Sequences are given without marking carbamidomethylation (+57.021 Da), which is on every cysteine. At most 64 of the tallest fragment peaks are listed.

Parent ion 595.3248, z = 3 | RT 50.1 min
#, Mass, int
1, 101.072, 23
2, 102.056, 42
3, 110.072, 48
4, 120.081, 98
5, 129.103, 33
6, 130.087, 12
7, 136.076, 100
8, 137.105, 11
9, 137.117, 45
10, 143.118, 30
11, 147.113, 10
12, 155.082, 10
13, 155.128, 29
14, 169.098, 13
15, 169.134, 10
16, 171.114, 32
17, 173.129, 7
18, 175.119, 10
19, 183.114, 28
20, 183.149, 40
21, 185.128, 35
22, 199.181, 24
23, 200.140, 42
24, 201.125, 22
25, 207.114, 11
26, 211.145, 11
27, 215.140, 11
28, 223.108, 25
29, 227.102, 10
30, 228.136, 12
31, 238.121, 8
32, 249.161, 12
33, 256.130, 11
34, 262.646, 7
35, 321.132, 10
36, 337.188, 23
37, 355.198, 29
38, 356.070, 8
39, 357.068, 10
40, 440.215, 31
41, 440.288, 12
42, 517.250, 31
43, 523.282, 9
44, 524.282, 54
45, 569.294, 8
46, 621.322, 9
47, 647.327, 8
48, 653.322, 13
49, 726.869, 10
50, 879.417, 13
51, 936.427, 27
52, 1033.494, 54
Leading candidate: VAIPASVLPGPEEPGGQR[Label:13C(6)15N(4)]
Confidence: highly likely, 90%
Formula: C72[13C]6H128N18[15N]4O25
Theoretical neutral mass: 1782.9504 Da
Precursor mass error: +1.2 ppm
Share of listed intensity explained: 36%
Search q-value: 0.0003
Residues whose order the peaks leave open: V1-A2, I3-L8, P11-E12, P14-Q17
Fragment assignments:
mz,ion
101.072,imm Q
102.056,imm E
143.118,a2+
171.114,b2+
185.128,y1+
238.121,int. PAS-H2O
256.130,int. PAS
262.646,y5++
355.198,int. PASV
440.215,y8++
517.250,y10++
524.282,y5+
653.322,y6+
879.417,y8+
936.427,y9+
1033.494,y10+

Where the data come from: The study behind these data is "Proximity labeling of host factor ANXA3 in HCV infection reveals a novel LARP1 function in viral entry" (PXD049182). Conditions of this sample: organism: Homo sapiens; hepatitis C virus; strain: Huh7.5; material: cell lysate streptavidin pull-down; extract: biotinylated proteins, streptavidin enrichment, in-gel trypsin digest. Protease for the digest: trypsin. How were the spectra acquired? On Q Exactive, using HCD.